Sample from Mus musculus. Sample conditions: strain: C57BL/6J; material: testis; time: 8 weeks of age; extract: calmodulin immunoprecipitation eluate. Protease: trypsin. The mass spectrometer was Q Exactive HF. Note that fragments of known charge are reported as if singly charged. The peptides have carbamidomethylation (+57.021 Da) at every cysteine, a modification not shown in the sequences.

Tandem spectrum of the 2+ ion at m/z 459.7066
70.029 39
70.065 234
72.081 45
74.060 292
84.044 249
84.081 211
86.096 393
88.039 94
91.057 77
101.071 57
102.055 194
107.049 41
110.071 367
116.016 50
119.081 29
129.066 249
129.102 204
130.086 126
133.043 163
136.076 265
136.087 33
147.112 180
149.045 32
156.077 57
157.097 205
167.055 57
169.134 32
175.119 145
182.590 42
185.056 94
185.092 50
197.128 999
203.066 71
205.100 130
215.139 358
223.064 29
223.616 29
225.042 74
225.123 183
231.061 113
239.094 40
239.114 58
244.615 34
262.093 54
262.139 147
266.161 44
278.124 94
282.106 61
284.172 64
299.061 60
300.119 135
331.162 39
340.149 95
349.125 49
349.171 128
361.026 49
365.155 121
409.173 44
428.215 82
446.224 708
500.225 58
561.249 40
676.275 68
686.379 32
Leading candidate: EIDDPSDK (secure, 99%)
Modifications: none; Chemical formula: C37H59N9O18; Mass error: +0.9 ppm; Matched intensity: 46%; Bond coverage: 6 of 7; Protein: Calmegin (Clgn, P52194); Location: 266-273; Observed mass: 917.399 Da
What each peak is: [(147.112, "y1+"), (262.139, "y2+"), (349.171, "y3+"), (446.224, "y4+"), (223.616, "y4++"), (561.249, "y5+"), (676.275, "y6+"), (129.102, "y1-H2O+"), (130.086, "y1-NH3+"), (331.162, "y3-H2O+"), (428.215, "y4-H2O+"), (225.123, "b2-H2O+"), (340.149, "b3-H2O+"), (102.055, "a1+"), (215.139, "a2+"), (282.106, "internal-DPS-H2O"), (300.119, "internal-DPS"), (70.065, "P immonium"), (84.044, "E-H2O immonium"), (84.081, "K-NH3 immonium"), (86.096, "L/I immonium"), (88.039, "D immonium")]